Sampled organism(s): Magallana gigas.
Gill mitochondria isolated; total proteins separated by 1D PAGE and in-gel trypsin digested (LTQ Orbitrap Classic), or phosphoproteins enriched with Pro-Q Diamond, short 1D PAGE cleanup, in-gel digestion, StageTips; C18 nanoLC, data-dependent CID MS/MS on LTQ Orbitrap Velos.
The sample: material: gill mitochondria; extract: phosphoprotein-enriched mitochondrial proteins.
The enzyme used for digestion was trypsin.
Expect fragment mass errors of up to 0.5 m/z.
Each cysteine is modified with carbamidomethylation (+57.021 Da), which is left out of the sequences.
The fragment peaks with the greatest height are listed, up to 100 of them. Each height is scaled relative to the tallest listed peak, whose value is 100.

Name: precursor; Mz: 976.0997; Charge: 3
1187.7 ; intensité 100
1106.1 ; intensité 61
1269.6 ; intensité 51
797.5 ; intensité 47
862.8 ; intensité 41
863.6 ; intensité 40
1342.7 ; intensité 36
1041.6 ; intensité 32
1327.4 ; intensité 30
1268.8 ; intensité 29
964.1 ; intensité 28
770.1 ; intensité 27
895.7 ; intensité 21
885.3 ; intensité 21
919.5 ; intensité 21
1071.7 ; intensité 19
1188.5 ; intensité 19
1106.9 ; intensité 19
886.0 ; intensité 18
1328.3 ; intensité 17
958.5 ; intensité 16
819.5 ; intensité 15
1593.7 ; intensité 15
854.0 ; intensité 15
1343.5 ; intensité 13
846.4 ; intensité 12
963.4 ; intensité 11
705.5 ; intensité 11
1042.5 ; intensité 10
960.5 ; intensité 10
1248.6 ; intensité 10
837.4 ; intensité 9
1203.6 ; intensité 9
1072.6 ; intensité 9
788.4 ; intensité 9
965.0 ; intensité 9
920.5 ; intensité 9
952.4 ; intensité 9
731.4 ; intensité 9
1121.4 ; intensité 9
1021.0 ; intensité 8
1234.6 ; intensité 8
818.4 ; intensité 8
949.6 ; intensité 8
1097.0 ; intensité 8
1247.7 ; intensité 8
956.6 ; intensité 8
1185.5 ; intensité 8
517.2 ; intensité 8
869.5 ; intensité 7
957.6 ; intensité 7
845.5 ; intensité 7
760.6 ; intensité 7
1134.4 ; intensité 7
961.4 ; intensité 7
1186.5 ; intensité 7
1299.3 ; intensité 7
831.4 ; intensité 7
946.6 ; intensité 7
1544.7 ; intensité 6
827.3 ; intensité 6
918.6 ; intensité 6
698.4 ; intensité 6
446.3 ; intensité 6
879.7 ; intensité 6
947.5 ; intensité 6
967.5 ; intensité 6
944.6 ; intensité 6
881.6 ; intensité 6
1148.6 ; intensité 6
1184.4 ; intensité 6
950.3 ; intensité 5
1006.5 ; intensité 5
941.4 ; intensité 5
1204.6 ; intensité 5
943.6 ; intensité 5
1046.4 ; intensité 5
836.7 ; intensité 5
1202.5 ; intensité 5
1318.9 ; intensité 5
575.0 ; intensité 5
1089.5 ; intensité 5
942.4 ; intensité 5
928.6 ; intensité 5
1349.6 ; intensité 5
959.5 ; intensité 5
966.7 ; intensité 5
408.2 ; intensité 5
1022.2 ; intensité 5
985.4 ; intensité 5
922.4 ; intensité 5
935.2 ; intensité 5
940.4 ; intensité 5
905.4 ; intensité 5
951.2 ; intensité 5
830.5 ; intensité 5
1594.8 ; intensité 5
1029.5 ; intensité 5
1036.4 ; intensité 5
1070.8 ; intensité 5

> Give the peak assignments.
446.3 y_4
517.2 y_5 +A
940.4 y_8 +YFI
705.5 y_12++
770.1 y_13++ +E
819.5 y_14++ +V
862.8 y_15++ +S
919.5 y_16++ +I
1041.6 y_18++ +DE
1106.1 y_19++ +E
1187.7 y_20++ +Y
846.4 y_21+++ +Y
1342.7 y_22++ +F
895.7 y_22+++
845.5 b_6
960.5 b_7 +D
1089.5 b_8 +E
1202.5 b_9 +I
854.0 y_15-H2O++
698.4 b_5-H2O
961.4 b_7 M+1

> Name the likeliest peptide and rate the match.
ELFYYEDEISVECDHGYFIAPSSR
Estimated confidence: very strong, 99%

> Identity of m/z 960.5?
You are looking at b_7 at m/z 960.5, which corresponds to the first 7 residues (ELFYYED), charge 1+.

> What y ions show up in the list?
y4, y5, y8, y12, y13, y14, y15, y16, y18, y19, y20, y21 and y22.